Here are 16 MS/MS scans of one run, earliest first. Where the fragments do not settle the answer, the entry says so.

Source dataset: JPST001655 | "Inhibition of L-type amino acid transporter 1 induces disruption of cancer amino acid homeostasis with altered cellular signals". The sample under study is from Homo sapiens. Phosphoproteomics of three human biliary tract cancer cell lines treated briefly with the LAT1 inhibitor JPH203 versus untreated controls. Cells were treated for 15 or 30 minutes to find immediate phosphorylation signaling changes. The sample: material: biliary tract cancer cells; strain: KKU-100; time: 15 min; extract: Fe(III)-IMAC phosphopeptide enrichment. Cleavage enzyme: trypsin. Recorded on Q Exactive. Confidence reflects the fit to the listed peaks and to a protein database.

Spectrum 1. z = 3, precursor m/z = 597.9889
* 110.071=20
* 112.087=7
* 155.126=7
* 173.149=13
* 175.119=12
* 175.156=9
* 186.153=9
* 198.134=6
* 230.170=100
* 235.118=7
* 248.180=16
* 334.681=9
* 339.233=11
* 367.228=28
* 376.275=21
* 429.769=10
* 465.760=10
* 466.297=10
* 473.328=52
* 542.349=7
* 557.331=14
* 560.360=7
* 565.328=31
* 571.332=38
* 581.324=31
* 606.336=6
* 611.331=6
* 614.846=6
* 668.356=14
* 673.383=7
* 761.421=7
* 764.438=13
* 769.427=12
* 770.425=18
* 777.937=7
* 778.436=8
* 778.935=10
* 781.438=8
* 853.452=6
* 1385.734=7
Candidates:
1. [TMT6plex]-HVDSLSQRS[Phospho]PK[TMT6plex] | 50%
2. [TMT6plex]-HVDSLS[Phospho]QRSPK[TMT6plex] | 50%
Ions assigned under the best match: 376.275 [y1] | 473.328 [y2] | 367.228 [b1] | 466.297 [b2] | 581.324 [b3] | 668.356 [b4] | 334.681 [b4^2+] | 781.438 [b5] | 542.349 [y3-98] | 557.331 [y8-98^2+] | 614.846 [y9-98^2+] | 611.331 [b9-98^2+] | 339.233 [a1] | 565.328 [prec-98^3+] | 110.071 [immonium H] | 112.087 [immonium R-17] | 230.170 [intact tag]

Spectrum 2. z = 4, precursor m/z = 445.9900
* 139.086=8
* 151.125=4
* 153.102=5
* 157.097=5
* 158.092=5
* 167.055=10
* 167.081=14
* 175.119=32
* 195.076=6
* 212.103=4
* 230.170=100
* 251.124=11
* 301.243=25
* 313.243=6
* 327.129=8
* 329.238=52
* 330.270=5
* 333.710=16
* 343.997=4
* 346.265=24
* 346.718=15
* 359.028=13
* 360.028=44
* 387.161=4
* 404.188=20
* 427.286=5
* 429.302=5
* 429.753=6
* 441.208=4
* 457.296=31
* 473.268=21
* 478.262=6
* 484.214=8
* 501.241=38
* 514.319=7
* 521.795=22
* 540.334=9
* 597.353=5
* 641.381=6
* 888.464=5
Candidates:
1. [TMT6plex]-VQTT[Phospho]PSK[TMT6plex]PGGDR | 55%
2. [TMT6plex]-VQT[Phospho]TPSK[TMT6plex]PGGDR | 45%
Ions assigned under the best match: 175.119 [y1] | 404.188 [y4] | 501.241 [y5] | 251.124 [y5^2+] | 429.753 [y6^2+] | 473.268 [y7^2+] | 521.795 [y8^2+] | 329.238 [b1] | 457.296 [b2] | 158.092 [y1-17] | 387.161 [y4-17] | 484.214 [y5-17] | 540.334 [b3-18] | 641.381 [b4-98] | 301.243 [a1] | 429.302 [a2] | 212.103 [internal-PGG] | 327.129 [internal-PGGD] | 230.170 [intact tag]

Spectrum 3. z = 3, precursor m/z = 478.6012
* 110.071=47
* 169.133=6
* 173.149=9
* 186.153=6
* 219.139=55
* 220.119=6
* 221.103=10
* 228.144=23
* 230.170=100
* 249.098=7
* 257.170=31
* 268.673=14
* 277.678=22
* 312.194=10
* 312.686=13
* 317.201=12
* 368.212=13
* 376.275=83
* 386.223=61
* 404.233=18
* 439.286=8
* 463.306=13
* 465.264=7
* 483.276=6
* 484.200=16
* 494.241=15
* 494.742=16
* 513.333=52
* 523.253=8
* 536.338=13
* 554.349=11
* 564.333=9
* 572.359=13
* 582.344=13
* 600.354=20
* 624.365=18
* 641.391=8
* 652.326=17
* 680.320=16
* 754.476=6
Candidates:
1. [TMT6plex]-SS[Phospho]PVLQHK[TMT6plex] | 98%
Bond coverage: 6 of 7
Ions assigned: 376.275 [y1] | 513.333 [y2] | 257.170 [y2^2+] | 641.391 [y3] | 754.476 [y4] | 317.201 [b1] | 484.200 [b2] | 680.320 [b4] | 624.365 [y3-17] | 312.686 [y3-17^2+] | 386.223 [b2-98] | 483.276 [b3-98] | 582.344 [b4-98] | 652.326 [a4] | 110.071 [immonium H] | 230.170 [intact tag]

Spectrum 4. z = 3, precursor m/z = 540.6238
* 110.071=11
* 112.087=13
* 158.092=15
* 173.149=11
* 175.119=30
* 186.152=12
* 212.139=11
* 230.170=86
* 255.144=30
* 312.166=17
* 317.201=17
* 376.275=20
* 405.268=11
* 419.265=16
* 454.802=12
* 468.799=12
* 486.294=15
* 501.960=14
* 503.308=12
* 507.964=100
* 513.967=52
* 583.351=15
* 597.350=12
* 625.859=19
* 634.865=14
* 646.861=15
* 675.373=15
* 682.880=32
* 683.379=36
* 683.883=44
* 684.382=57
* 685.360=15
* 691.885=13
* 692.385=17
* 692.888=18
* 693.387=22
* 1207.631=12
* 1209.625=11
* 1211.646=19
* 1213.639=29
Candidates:
1. [TMT6plex]-SYK[TMT6plex]VS[Phospho]TSGPR | 85%
2. [TMT6plex]-SYK[TMT6plex]VST[Phospho]SGPR | 5%
3. [TMT6plex]-SYK[TMT6plex]VSTS[Phospho]GPR | 5%
Bond coverage: 4 of 9
Ions assigned under the best match: 175.119 [y1] | 317.201 [b1] | 419.265 [b3^2+] | 468.799 [b4^2+] | 158.092 [y1-17] | 255.144 [y2-17] | 312.166 [y3-17] | 685.360 [y7-98] | 503.308 [b5-98^2+] | 597.350 [b7-98^2+] | 625.859 [b8-98^2+] | 507.964 [prec-98^3+] | 112.087 [immonium R-17] | 230.170 [intact tag]

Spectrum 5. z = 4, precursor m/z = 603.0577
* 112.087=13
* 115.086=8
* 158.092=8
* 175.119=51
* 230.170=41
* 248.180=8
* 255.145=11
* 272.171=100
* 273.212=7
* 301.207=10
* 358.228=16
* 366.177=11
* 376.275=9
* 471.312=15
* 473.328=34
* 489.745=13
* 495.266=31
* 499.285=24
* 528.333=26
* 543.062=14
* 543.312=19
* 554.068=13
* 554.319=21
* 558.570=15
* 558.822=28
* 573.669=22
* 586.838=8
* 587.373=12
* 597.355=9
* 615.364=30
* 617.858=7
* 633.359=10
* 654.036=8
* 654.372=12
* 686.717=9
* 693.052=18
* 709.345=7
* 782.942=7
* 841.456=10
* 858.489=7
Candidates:
1. [TMT6plex]-AGLGSPERPPK[TMT6plex]TS[Phospho]PGS[Phospho]PR | 85%
2. [TMT6plex]-AGLGSPERPPK[TMT6plex]T[Phospho]SPGS[Phospho]PR | 15%
Bond coverage: 9 of 17
Ions assigned under the best match: 175.119 [y1] | 272.171 [y2] | 301.207 [b1] | 358.228 [b2] | 471.312 [b3] | 528.333 [b4] | 615.364 [b5] | 841.456 [b7] | 499.285 [b8^2+] | 158.092 [y1-17] | 255.145 [y2-17] | 495.266 [y5-98] | 597.355 [b5-18] | 273.212 [a1] | 587.373 [a5] | 112.087 [immonium R-17] | 230.170 [intact tag]

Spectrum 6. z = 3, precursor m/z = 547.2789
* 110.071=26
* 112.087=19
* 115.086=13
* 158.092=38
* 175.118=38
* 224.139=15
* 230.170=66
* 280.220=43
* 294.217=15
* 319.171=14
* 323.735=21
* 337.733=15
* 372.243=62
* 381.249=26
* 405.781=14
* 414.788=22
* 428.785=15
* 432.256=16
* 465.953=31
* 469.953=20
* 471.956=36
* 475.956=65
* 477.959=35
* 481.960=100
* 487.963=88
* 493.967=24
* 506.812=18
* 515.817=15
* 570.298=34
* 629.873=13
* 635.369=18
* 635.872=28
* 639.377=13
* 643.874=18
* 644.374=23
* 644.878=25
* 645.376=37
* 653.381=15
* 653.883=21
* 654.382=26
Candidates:
1. [TMT6plex]-K[TMT6plex]SS[Phospho]ISS[Phospho]ISGR | 55%
2. [TMT6plex]-K[TMT6plex]SS[Phospho]IS[Phospho]SISGR | 25%
3. [TMT6plex]-K[TMT6plex]SSIS[Phospho]S[Phospho]ISGR | 5%
4. [TMT6plex]-K[TMT6plex]S[Phospho]SISS[Phospho]ISGR | 5%
Ions assigned under the best match: 175.118 [y1] | 319.171 [y3] | 432.256 [y4] | 294.217 [b1^2+] | 337.733 [b2^2+] | 158.092 [y1-17] | 372.243 [b3-98^2+] | 428.785 [b4-98^2+] | 112.087 [immonium R-17] | 230.170 [intact tag]

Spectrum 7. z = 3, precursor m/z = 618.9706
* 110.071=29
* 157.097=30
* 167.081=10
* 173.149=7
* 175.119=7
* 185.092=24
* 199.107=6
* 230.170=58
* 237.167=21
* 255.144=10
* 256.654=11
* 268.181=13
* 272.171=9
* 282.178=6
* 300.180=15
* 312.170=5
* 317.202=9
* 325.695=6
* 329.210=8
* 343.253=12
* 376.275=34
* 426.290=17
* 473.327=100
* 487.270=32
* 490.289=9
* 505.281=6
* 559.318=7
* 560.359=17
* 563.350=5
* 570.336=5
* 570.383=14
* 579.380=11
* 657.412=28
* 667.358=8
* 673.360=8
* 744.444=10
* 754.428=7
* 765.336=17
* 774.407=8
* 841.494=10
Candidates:
1. [TMT6plex]-LM[Oxidation]HS[Phospho]SSLTNSSIPR | 35%
2. [TMT6plex]-LM[Oxidation]HSS[Phospho]SLTNSSIPR | 35%
3. [TMT6plex]-LM[Oxidation]HSSS[Phospho]LTNSSIPR | 30%
Ions assigned under the best match: 175.119 [y1] | 272.171 [y2] | 559.318 [y5] | 673.360 [y6] | 774.407 [y7] | 343.253 [b1] | 490.289 [b2] | 255.144 [y2-17] | 426.290 [b2-64] | 563.350 [b3-64] | 110.071 [immonium H] | 230.170 [intact tag]

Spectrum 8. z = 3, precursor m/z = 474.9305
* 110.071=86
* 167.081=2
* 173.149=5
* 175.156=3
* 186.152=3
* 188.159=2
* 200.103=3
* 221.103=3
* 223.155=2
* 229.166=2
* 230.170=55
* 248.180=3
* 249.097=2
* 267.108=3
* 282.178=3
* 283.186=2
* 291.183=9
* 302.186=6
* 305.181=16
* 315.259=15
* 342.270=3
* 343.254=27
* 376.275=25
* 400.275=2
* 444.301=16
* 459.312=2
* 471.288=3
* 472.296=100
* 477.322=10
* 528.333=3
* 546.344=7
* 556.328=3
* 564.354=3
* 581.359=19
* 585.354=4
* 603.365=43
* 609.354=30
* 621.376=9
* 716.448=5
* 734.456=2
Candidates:
1. [TMT6plex]-IEHLGS[Phospho]TK[TMT6plex] | 98%
Bond coverage: 5 of 7
Ions assigned: 376.275 [y1] | 477.322 [y2] | 343.254 [b1] | 472.296 [b2] | 609.354 [b3] | 305.181 [b3^2+] | 459.312 [y2-18] | 546.344 [y3-98] | 603.365 [y4-98] | 302.186 [y4-98^2+] | 716.448 [y5-98] | 315.259 [a1] | 444.301 [a2] | 581.359 [a3] | 249.097 [internal-EH-18] | 267.108 [internal-EH] | 110.071 [immonium H] | 230.170 [intact tag]

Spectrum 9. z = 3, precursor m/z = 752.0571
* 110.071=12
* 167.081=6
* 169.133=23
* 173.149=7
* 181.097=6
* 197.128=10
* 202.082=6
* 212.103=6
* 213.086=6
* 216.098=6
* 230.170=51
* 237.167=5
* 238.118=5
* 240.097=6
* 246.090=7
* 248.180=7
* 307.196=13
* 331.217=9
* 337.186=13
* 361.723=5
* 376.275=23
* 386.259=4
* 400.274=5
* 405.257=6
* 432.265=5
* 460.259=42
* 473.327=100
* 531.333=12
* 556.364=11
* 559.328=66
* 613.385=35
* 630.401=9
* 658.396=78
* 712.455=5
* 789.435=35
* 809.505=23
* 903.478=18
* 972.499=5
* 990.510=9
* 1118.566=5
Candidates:
1. [TMT6plex]-TEVVMNSQQTPVGT[Phospho]PK[TMT6plex] | 99%
Bond coverage: 10 of 15
Ions assigned: 376.275 [y1] | 473.327 [y2] | 237.167 [y2^2+] | 331.217 [b1] | 460.259 [b2] | 559.328 [b3] | 658.396 [b4] | 789.435 [b5] | 903.478 [b6] | 990.510 [b7] | 1118.566 [b8] | 556.364 [y3-98] | 613.385 [y4-98] | 307.196 [y4-98^2+] | 712.455 [y5-98] | 809.505 [y6-98] | 405.257 [y6-98^2+] | 972.499 [b7-18] | 432.265 [a2] | 531.333 [a3] | 630.401 [a4] | 169.133 [internal-PV-28] | 197.128 [internal-PV] | 202.082 [internal-NS] | 216.098 [internal-SQ] | 246.090 [internal-MN] | 230.170 [intact tag]

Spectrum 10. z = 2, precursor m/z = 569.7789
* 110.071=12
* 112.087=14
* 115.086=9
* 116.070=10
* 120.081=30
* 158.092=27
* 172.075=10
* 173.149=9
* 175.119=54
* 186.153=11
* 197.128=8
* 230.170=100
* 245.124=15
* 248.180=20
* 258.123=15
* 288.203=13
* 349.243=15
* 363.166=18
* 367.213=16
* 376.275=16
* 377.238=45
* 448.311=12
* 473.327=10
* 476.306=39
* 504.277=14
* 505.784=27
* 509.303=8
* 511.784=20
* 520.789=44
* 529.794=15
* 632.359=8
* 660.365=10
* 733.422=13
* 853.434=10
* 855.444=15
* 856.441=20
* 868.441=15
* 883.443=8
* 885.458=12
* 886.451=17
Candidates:
1. [TMT6plex]-FVSS[Phospho]FSR | 65%
2. [TMT6plex]-FVS[Phospho]SFSR | 25%
3. [TMT6plex]-FVSSFS[Phospho]R | 5%
Ions assigned under the best match: 175.119 [y1] | 377.238 [b1] | 476.306 [b2] | 158.092 [y1-17] | 245.124 [y2-17] | 632.359 [b4-98] | 349.243 [a1] | 448.311 [a2] | 520.789 [prec-98^2+] | 112.087 [immonium R-17] | 120.081 [immonium F] | 230.170 [intact tag]

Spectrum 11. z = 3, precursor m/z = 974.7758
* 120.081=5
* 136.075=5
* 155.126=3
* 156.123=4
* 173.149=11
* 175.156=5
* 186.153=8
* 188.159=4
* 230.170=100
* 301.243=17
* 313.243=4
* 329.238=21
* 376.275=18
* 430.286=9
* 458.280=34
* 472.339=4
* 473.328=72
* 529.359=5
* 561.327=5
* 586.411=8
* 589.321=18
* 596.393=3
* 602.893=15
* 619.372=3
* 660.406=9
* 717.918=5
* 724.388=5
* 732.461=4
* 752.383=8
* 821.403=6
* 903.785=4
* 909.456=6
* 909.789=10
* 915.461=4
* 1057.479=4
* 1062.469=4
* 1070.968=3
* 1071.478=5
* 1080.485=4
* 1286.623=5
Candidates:
1. [TMT6plex]-VEMYS[Phospho]GS[Phospho]DDDDDFNK[TMT6plex]LPK[TMT6plex] | 99%
Bond coverage: 12 of 17
Ions assigned: 376.275 [y1] | 473.328 [y2] | 586.411 [y3] | 472.339 [y4^2+] | 529.359 [y5^2+] | 602.893 [y6^2+] | 660.406 [y7^2+] | 717.918 [y8^2+] | 329.238 [b1] | 458.280 [b2] | 589.321 [b3] | 752.383 [b4] | 821.403 [b5-98] | 301.243 [a1] | 430.286 [a2] | 561.327 [a3] | 724.388 [a4] | 619.372 [internal-FNK[TMT6plex]] | 732.461 [internal-FNK[TMT6plex]L] | 120.081 [immonium F] | 136.075 [immonium Y] | 230.170 [intact tag]

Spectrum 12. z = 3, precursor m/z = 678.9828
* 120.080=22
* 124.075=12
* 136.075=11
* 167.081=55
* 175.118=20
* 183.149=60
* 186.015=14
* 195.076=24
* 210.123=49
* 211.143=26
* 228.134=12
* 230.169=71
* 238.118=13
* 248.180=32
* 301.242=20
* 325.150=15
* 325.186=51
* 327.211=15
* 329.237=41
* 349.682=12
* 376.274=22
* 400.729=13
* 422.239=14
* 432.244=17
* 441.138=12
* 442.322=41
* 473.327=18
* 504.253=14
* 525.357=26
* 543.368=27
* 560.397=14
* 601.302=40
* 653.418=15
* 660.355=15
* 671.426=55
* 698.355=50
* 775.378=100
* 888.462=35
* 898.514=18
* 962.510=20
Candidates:
1. [TMT6plex]-VLTQM[Oxidation]GSPLNPIS[Phospho]S[Phospho]VS | 45%
2. [TMT6plex]-VLTQM[Oxidation]GSPLNPIS[Phospho]SVS[Phospho] | 20%
3. [TMT6plex]-VLTQM[Oxidation]GSPLNPISS[Phospho]VS[Phospho] | 15%
4. none of these | 20%
Ions assigned under the best match: 329.237 [b1] | 442.322 [b2] | 543.368 [b3] | 671.426 [b4] | 962.510 [b7] | 441.138 [y4-98] | 525.357 [b3-18] | 653.418 [b4-18] | 898.514 [b7-64] | 301.242 [a1] | 325.186 [internal-PLN] | 422.239 [internal-PLNP] | 230.169 [intact tag]

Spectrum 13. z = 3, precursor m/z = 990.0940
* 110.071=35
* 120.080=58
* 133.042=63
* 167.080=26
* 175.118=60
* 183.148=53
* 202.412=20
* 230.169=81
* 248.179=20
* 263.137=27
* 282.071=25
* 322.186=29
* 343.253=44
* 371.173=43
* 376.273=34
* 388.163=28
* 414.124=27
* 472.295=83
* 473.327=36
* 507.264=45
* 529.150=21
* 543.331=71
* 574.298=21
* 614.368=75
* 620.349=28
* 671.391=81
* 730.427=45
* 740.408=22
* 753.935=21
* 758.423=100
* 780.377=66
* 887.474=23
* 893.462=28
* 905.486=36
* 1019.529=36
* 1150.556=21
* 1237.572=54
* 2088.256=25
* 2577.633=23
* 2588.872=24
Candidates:
1. [TMT6plex]-LEAAGSFNS[Phospho]DDDAESC[Carbamidomethyl]PIC[Carbamidomethyl]LNAFR | 95%
Bond coverage: 15 of 23
Ions assigned: 175.118 [y1] | 322.186 [y2] | 507.264 [y4] | 620.349 [y5] | 780.377 [y6] | 893.462 [y7] | 1237.572 [y10] | 343.253 [b1] | 472.295 [b2] | 543.331 [b3] | 614.368 [b4] | 671.391 [b5] | 758.423 [b6] | 905.486 [b7] | 1019.529 [b8] | 740.408 [b6-18] | 887.474 [b7-18] | 730.427 [a6] | 371.173 [internal-C[Carbamidomethyl]PI] | 388.163 [internal-C[Carbamidomethyl]LN] | 120.080 [immonium F] | 133.042 [immonium C(cam)] | 230.169 [intact tag]

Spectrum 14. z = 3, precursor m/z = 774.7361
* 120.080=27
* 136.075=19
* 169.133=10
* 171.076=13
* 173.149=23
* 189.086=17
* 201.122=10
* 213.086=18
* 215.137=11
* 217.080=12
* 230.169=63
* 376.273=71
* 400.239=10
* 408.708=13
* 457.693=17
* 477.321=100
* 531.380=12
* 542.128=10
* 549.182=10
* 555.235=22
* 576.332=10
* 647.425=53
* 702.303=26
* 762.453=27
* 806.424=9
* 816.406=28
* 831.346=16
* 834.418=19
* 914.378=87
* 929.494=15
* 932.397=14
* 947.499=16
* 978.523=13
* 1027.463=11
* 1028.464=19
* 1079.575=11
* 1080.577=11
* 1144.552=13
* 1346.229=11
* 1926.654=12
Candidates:
1. [TMT6plex]-ST[Phospho]GFETLVVTSEDGITK[TMT6plex] | 60%
2. [TMT6plex]-S[Phospho]TGFETLVVTSEDGITK[TMT6plex] | 35%
Ions assigned under the best match: 376.273 [y1] | 477.321 [y2] | 647.425 [y4] | 762.453 [y5] | 978.523 [y7] | 1079.575 [y8] | 555.235 [b3] | 702.303 [b4] | 831.346 [b5] | 932.397 [b6] | 1144.552 [b8] | 400.239 [b2-98] | 834.418 [b6-98] | 914.378 [b6-18] | 947.499 [b7-98] | 1027.463 [b7-18] | 171.076 [internal-TS-18] | 189.086 [internal-TS] | 201.122 [internal-VT] | 215.137 [internal-TL] | 217.080 [internal-SE] | 120.080 [immonium F] | 230.169 [intact tag] | 1080.577 [y8 13C]

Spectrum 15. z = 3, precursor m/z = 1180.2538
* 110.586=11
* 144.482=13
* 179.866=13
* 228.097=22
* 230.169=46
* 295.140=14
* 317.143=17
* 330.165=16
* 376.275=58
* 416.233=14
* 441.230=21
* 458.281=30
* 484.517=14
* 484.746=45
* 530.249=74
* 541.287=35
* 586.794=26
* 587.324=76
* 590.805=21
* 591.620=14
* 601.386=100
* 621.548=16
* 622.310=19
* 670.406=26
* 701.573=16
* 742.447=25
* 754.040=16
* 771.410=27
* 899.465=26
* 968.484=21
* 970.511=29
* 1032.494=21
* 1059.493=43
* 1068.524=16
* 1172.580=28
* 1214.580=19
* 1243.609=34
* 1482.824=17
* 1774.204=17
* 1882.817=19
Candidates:
1. [TMT6plex]-VEEPSQC[Carbamidomethyl]LASGTAISELIIEDNNAS[Phospho]PQK[TMT6plex] | 85%
2. none of these | 15%
Bond coverage: 9 of 27
Ions assigned: 376.275 [y1] | 601.386 [y3] | 458.281 [b2] | 587.324 [b3] | 771.410 [b5] | 899.465 [b6] | 1059.493 [b7] | 1172.580 [b8] | 1243.609 [b9] | 670.406 [y4-98] | 317.143 [internal-ASGT] | 330.165 [internal-ISE] | 230.169 [intact tag]

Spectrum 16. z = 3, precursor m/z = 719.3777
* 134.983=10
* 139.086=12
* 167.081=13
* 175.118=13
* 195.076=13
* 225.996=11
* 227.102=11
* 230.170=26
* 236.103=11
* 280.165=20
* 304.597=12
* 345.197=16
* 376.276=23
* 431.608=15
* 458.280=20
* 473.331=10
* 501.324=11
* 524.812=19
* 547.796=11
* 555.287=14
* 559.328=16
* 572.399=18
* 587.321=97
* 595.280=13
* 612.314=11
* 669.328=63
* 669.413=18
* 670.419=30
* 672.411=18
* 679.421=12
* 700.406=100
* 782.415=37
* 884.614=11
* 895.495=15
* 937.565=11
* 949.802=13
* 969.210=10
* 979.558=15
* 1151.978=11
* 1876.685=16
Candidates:
1. [TMT6plex]-DLELPLS[Phospho]PSLLGGPGPER | 90%
2. [TMT6plex]-DLELPLSPS[Phospho]LLGGPGPER | 5%
Bond coverage: 10 of 17
Ions assigned under the best match: 175.118 [y1] | 555.287 [y5] | 612.314 [y6] | 669.328 [y7] | 782.415 [y8] | 895.495 [y9] | 345.197 [b1] | 458.280 [b2] | 587.321 [b3] | 700.406 [b4] | 595.280 [y6-17] | 979.558 [b7-98] | 559.328 [a3] | 672.411 [a4] | 227.102 [internal-PE] | 230.170 [intact tag]